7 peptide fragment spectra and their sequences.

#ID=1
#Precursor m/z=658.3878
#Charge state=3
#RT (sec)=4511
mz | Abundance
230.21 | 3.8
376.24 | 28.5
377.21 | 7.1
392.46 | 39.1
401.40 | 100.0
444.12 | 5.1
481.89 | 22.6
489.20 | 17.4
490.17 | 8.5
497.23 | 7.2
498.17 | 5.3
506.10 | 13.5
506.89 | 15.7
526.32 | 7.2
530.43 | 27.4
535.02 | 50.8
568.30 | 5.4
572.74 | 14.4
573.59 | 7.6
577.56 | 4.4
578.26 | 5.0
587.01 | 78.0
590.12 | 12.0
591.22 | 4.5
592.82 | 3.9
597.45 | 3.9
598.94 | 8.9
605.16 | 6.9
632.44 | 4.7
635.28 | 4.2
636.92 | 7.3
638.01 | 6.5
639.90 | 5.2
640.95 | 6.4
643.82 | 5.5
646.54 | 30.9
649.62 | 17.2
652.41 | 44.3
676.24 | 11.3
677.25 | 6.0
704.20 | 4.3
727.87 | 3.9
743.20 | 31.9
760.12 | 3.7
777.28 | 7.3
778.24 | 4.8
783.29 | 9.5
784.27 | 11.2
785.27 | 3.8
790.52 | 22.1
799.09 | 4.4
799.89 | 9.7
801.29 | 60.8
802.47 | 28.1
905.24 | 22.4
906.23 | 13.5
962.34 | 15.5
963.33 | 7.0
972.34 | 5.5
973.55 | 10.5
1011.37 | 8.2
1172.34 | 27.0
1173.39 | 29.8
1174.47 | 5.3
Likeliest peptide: [+229.1629]-DFIATQGPLPNTLK[+229.1629]
Match confidence: 0.99
Also possible: none
Residues whose order the peaks leave open: D1-I3
Matched peaks:
mz,ion
401.40,y5^2
587.01,b9^2
801.29,y5
535.02,y8^2
652.41,prec-18^3
743.20,b12^2
376.24,y1
802.47,y5 M+1
530.43,b8^2
1172.34,b9
481.89,b7^2
905.24,b6
790.52,b13-18^2
489.20,y2
649.62,y10^2
962.34,b7
506.10,y7^2
906.23,b6 M+1
590.12,y3
676.24,b4
784.27,y5-17
799.89,b13^2
783.29,y5-18
598.94,y9^2
1011.37,y7
777.28,b5
377.21,y1 M+1
963.33,b7 M+1
605.16,b3
677.25,b4 M+1
778.24,b5 M+1
591.22,y3 M+1
704.20,y4
635.28,b10^2
785.27,y5-17 M+1

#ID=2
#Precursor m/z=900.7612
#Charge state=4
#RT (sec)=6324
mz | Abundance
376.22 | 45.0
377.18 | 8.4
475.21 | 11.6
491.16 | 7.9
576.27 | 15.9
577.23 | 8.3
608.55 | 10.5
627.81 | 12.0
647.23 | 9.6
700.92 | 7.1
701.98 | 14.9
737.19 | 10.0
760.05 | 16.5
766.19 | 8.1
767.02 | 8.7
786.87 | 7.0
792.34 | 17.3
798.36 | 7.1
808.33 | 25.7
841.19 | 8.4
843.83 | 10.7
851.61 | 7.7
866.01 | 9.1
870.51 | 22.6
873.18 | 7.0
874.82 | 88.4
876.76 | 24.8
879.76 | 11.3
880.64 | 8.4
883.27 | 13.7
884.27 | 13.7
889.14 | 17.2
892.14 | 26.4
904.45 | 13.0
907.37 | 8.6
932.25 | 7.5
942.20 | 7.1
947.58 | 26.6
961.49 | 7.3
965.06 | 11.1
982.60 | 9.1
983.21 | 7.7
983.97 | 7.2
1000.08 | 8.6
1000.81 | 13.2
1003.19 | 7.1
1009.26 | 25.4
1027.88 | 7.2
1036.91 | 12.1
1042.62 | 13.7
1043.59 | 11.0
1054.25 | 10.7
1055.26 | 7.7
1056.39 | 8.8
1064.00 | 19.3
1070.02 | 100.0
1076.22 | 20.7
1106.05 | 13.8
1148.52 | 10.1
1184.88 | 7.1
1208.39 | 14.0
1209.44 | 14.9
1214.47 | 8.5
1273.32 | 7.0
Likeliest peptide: [+229.1629]-LLPWEEGPGPPPPPLPGPLSQPQASALATVK[+229.1629]
Match confidence: 0.90
Also possible: none
Residues whose order the peaks leave open: L1-G7, P8-G9, P11-Q21, P22-L27
Matched peaks:
mz,ion
376.22,y1
576.27,y3
1208.39,b9
475.21,y2
1054.25,b7
1148.52,y21^2
647.23,y4
1214.47,y10
377.18,y1 M+1
1055.26,b7 M+1

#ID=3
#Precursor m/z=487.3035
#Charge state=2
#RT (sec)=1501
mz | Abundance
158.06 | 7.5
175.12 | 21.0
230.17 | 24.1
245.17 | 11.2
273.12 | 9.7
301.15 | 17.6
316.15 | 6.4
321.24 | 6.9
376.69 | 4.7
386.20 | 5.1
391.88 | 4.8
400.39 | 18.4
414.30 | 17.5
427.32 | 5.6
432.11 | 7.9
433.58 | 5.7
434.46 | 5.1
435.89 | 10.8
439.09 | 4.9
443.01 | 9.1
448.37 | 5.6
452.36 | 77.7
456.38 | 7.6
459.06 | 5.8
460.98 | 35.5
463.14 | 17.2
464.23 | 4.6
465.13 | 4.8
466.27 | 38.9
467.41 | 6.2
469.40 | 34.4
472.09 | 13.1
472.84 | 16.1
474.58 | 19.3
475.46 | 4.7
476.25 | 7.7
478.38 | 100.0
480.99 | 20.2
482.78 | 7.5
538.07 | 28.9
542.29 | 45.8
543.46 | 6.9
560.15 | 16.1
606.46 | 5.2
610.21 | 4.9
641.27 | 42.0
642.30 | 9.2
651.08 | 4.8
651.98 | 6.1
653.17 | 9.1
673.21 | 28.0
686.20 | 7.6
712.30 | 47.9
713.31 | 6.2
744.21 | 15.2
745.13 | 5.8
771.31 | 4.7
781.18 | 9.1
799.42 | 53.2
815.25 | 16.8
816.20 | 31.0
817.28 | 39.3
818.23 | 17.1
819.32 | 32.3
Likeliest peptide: [+229.1629]-AIQVASR
Match confidence: 0.98
Also possible: none
Residues whose order the peaks leave open: none
Matched peaks:
mz,ion
478.38,prec-18^2
799.42,b6
712.30,b5
542.29,b3
641.27,b4
673.21,y6
175.12,y1
301.15,b1
414.30,b2
560.15,y5
273.12,a1
642.30,b4 M+1
432.11,y4
158.06,y1-17
543.46,b3 M+1
316.15,y3-17
713.31,b5 M+1
386.20,a2

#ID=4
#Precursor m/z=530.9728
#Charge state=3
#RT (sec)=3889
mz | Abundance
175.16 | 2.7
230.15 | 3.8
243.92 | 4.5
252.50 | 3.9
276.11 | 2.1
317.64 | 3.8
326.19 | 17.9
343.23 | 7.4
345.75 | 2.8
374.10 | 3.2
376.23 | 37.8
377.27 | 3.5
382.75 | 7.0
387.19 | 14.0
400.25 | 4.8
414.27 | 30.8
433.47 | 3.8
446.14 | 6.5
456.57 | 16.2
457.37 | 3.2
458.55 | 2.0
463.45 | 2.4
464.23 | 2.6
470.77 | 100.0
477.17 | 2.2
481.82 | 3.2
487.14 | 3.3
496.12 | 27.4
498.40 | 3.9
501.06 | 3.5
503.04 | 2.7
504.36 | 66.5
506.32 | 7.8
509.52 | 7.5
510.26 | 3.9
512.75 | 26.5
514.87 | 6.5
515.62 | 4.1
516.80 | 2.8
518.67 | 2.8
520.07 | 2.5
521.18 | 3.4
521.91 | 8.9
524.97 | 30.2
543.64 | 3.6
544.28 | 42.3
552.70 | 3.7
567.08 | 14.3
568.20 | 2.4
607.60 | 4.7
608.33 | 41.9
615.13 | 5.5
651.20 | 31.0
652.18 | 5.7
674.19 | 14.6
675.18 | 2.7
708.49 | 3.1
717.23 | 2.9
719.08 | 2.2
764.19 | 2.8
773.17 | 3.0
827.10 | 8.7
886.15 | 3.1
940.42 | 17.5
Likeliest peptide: [+229.1629]-HEAPYLFQK[+229.1629]
Match confidence: 0.99
Also possible: none
Residues whose order the peaks leave open: H1-E2
Matched peaks:
mz,ion
470.77,b6^2
504.36,y2
544.28,b7^2
608.33,b8^2
376.23,y1
651.20,y3
414.27,b5^2
524.97,prec-18^3
496.12,b2
512.75,y6^2
326.19,y3^2
940.42,b6
567.08,b3
827.10,b5
382.75,y4^2
652.18,y3 M+1
377.27,y1 M+1
464.23,y5^2
568.20,b3 M+1

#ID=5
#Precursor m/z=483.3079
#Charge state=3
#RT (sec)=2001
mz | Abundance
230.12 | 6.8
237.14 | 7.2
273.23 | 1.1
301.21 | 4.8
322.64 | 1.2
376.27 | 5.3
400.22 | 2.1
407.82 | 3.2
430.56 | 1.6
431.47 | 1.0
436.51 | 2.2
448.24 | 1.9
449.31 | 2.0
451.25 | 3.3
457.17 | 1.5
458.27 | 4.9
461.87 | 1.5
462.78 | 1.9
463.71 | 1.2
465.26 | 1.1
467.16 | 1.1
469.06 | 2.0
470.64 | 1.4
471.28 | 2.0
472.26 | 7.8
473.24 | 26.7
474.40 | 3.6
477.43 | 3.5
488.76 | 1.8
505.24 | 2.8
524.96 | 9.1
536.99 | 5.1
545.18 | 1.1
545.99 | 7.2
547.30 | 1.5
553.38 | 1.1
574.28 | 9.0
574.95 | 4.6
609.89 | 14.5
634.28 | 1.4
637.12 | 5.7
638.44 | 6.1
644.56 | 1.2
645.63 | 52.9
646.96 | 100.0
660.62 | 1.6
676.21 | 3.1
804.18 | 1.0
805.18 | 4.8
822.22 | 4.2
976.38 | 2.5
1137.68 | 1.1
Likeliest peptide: [+229.1629]-AVGK[+229.1629]EEK[+229.1629]
Match confidence: 0.85
Also possible: [+229.1629]-AGVK[+229.1629]EEK[+229.1629] (0.05)
Residues whose order the peaks leave open: G3-K4
Matched peaks for the first candidate:
mz,ion
524.96,y5^2
574.28,y6^2
472.26,b5^2
376.27,y1
536.99,b6^2
301.21,b1
477.43,prec-18^3
407.82,b4^2
505.24,y2
400.22,b2

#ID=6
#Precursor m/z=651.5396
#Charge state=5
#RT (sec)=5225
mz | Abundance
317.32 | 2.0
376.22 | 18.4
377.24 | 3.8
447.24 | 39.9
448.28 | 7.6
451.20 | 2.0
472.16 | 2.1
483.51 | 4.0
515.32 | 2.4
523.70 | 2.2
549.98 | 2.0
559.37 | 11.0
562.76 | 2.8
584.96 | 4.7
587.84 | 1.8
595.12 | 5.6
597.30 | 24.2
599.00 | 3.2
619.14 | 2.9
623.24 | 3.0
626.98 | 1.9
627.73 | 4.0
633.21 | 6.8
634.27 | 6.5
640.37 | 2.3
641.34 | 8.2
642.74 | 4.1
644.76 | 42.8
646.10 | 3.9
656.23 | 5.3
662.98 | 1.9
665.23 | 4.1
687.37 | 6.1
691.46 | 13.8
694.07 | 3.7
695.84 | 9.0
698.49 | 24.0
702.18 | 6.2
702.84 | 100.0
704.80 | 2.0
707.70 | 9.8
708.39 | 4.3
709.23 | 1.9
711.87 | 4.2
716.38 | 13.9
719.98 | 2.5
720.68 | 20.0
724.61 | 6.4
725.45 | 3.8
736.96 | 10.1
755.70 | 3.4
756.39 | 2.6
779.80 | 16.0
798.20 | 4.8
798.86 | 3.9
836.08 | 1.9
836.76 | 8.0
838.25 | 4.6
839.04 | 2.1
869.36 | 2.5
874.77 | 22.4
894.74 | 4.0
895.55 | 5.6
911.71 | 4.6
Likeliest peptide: [+229.1629]-SGAFGHLFRPDNFIFGQSGAGNNWAK[+229.1629]
Match confidence: 0.98
Also possible: none
Residues whose order the peaks leave open: S1-F13, F15-N23
Matched peaks:
mz,ion
447.24,y2
597.30,b14^3
874.77,b23^3
376.22,y1
779.80,y19-18^3 or b20^3
559.37,b13^3
736.96,y18^3 or b18^3
707.70,b11^2 or b17^3
448.28,y2 M+1
633.21,y3
377.24,y1 M+1

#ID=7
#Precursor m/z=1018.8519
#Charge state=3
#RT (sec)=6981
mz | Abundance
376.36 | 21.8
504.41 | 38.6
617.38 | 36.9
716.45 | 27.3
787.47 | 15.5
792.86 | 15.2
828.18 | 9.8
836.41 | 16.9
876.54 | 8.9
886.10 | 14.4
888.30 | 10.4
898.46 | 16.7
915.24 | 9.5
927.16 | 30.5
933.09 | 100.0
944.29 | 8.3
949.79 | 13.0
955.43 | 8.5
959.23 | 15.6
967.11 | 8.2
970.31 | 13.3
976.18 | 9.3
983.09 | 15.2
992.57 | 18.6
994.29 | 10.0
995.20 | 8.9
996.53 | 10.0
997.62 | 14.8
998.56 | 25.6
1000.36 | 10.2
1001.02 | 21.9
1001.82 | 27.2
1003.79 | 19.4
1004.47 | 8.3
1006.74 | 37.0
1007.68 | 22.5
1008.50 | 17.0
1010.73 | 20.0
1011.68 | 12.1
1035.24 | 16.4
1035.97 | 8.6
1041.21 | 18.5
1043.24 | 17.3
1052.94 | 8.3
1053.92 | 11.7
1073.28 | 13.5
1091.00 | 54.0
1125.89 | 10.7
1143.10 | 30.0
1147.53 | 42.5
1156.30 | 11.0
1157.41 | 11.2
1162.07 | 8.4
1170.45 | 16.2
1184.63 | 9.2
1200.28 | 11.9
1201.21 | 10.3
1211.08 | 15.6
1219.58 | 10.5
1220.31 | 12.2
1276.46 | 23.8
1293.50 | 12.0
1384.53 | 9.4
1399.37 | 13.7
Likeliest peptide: [+42.0106]-SEPGGGEDGSAGLEVSAVQNVADVAVLQK[+229.1629]
Match confidence: 0.99
Also possible: none
Residues whose order the peaks leave open: S1-G5, G6-E7, E14-V15, S16-A22, D23-V24
Matched peaks:
mz,ion
504.41,y2
1006.74,y17^2
617.38,y3
1143.10,y21^2
716.45,y4
1001.82,y7
1276.46,b27^2
376.36,y1
1043.24,b12
836.41,y14^2
1035.24,y18^2
787.47,y5
983.09,b21-18^2
1293.50,y24^2
1200.28,y22^2
1156.30,b13
1219.58,b26^2
828.18,b9
915.24,b10
1384.53,b15
876.54,b19-18^2 or y15-18^2

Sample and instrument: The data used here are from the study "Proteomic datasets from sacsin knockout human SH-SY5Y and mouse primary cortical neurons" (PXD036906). Sample organism: Mus musculus. Proteins were cut into peptides with trypsin. These are CID spectra. Low-resolution MS/MS; allow 0.5 m/z on fragment masses.